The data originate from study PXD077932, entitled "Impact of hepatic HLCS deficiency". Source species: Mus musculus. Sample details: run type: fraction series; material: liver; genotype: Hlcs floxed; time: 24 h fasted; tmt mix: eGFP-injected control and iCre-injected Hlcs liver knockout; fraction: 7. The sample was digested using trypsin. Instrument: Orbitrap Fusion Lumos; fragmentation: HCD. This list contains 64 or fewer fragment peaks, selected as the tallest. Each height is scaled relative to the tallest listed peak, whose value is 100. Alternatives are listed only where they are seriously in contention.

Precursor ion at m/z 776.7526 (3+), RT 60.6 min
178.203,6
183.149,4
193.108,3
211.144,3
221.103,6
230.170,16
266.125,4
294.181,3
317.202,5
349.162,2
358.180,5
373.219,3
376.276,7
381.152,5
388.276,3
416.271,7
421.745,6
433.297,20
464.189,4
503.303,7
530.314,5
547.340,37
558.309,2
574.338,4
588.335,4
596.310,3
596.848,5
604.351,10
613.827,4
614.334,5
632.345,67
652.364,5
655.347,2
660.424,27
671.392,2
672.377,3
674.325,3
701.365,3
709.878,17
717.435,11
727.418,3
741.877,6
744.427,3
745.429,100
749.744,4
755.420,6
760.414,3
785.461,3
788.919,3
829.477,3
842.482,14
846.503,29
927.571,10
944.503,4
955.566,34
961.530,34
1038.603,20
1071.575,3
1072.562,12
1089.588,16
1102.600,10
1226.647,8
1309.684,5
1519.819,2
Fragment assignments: 376.276 y1 +K[+229.1629] | 433.297 y2 +G | 547.340 y3 +N | 660.424 y4 +L | 846.503 y5 +W | 961.530 y6 +D | 1089.588 y7 +Q | 1226.647 y8 +H | 613.827 y8^2+ | 317.202 b1 +[+229.1629]-S | 416.271 b2 +V | 503.303 b3 +S | 632.345 b4 +E | 745.429 b5 +L | 842.482 b6 +P | 955.566 b7 +I | 1102.600 b8 +M[+15.9949] | 741.877 b11^2+ +HQD | 530.314 y3-NH3 | 829.477 y5-NH3 | 944.503 y6-NH3 | 1071.575 y7-H2O | 1072.562 y7-NH3 | 1309.684 y9-CH4SO | 1519.819 y11-CH4SO | 614.334 b4-H2O | 727.418 b5-H2O | 1038.603 b8-CH4SO | 388.276 a2 | 604.351 a4 | 717.435 a5 | 927.571 a7 | 755.420 prec-CH4SO^3+ | 183.149 internal LP-CO | 211.144 internal LP | 266.125 internal HQ | 358.180 internal PIM[+15.9949] | 381.152 internal HQD | 230.170 intact tag
Leading candidate: [+229.1629]-SVSELPIM[+15.9949]HQDWLNGK[+229.1629] [99%]
Molecular formula: C98[13C]8H168N24[15N]2O30S | Theoretical neutral mass: 2327.2349 Da | Share of listed intensity explained: 85% | Bonds covered: 15 of 15 | Neutral mass: 2327.236 Da | Stretches of unproven order: none